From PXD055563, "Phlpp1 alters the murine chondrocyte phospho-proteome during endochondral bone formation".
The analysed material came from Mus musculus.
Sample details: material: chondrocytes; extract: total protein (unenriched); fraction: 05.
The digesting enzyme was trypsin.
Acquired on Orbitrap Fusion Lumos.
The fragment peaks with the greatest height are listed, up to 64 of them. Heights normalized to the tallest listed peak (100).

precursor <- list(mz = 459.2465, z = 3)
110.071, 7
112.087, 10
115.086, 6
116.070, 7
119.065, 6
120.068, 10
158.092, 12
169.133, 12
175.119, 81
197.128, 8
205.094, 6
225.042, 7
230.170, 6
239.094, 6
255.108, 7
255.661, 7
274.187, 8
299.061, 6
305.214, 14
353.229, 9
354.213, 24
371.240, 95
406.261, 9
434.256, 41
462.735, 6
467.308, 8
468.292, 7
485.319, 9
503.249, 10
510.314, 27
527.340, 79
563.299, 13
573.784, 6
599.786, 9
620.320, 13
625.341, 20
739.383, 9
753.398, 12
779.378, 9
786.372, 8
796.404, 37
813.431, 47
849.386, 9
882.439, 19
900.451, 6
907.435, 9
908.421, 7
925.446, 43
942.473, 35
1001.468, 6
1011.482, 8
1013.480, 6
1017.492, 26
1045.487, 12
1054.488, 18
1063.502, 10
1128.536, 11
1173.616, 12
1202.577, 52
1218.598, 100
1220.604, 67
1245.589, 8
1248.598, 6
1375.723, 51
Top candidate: [TMTpro]-EEGNDRPVR [confident]
PTMs: a TMTpro tag on the N-terminus
Calculated monoisotopic mass: 1374.7176 Da
Mass error: +0.0 ppm
Cleavages seen: 7 of 8
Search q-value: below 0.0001
Protein match: Protein PRRC2C (Prrc2c, Q3TLH4)
Location: 978-986
Order not fixed by the main ion series: N4-D5
Ion assignments: 112.087 Imm-R-NH3 | 158.092 y1-NH3 | 169.133 PV-CO internal | 175.119 y1 | 197.128 PV internal | 255.661 y4-NH3²⁺ | 274.187 y2 | 305.214 tag ion | 353.229 y3-H2O | 354.213 y3-NH3 | 371.240 y3 | 406.261 a1 | 434.256 b1 | 462.735 y8-H2O²⁺ | 503.249 b6²⁺ | 510.314 y4-NH3 | 527.340 y4 | 563.299 b2 | 620.320 b3 | 625.341 y5-NH3 | 739.383 y6-NH3 | 796.404 y7-NH3 | 813.431 y7 | 849.386 b5 | 925.446 y8-NH3 | 942.473 y8 | 1375.723 precursor